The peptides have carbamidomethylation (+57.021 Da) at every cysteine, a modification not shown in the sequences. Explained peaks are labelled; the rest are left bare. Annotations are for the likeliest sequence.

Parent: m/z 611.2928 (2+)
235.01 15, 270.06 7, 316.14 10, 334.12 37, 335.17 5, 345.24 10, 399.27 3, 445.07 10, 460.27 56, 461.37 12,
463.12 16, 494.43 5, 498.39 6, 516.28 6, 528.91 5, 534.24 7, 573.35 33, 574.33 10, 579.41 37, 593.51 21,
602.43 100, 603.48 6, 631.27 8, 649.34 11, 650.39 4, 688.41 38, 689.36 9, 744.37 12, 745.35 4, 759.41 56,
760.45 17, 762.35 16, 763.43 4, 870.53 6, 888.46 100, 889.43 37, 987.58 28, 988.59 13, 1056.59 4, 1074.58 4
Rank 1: unassigned
Neutral mass: 1220.571 Da

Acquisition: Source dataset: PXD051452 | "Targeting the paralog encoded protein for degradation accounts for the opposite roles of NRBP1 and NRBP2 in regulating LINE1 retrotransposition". Sampled organism(s): Homo sapiens. Protease for the digest: trypsin. The fragment scans are low resolution (about ±0.5 m/z).